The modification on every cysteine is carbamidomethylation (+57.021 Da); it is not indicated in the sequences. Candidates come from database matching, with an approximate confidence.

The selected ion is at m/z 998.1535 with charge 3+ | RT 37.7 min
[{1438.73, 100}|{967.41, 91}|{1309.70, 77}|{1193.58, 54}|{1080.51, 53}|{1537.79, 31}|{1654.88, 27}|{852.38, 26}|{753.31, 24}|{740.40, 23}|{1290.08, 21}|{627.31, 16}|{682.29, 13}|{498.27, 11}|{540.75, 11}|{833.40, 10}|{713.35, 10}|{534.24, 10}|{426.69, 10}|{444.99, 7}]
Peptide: HNAETEAVDLLM(ox)DVEDLDLLLEHVDK
Posterior probability: 90%
Mods: oxidation on M12
Formula: C128H206N32O48S
Calculated monoisotopic mass: 2991.4383 Da
Backbone bonds with an ion: 12 of 25
Protein: 26S proteasome non-ATPase regulatory subunit 2 homolog A (RPN1A, Q9SIV2)
Neutral mass: 2991.439 Da
Order not fixed by the main ion series: H1-E6, M12-D13, D16-L20, H23-K26
Annotated peaks: b8++ (426.69), y4 (498.27), b10++ (540.75), y5 (627.31), b6 (682.29), y6 (740.40), b7 (753.31), b8 (852.38), b9 (967.41), b10 (1080.51), b11 (1193.58), y11 (1309.70), y12 (1438.73), y13 (1537.79)

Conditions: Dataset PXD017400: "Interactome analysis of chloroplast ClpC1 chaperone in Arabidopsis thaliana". Source organism: Arabidopsis thaliana. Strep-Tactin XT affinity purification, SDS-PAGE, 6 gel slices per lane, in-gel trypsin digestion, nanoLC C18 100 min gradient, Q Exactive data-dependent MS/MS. The sample: material: rosette leaf, StrepTactin affinity eluate. The proteins had been digested by trypsin. Instrument = Q Exactive.